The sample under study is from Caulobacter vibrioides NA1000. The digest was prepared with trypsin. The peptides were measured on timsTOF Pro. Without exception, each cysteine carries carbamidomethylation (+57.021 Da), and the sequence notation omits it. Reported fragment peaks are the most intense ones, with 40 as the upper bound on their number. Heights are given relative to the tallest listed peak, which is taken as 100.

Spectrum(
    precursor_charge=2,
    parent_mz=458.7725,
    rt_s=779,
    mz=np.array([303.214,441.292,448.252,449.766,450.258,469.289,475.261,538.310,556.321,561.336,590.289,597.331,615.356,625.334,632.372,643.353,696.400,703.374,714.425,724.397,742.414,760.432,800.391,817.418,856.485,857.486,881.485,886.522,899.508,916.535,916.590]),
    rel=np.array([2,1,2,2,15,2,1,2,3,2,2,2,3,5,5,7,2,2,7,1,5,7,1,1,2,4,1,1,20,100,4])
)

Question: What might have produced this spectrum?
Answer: RQAISSVR (confident)

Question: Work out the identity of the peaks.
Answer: 441.29 = a4; 448.25 = y4; 449.77 = prec-H2O 2+; 450.26 = prec-NH3 2+; 469.29 = b4; 538.31 = b5-H2O; 556.32 = b5; 561.34 = y5; 615.36 = a6; 632.37 = y6; 643.35 = b6; 760.43 = y7; 916.54 = prec
Probable co-eluting peptide: VNIDGDKR, 2+, precursor 458.75. Ions: 303.21 = y2; 475.26 = y4; 590.29 = y5; 703.37 = y6; 817.42 = y7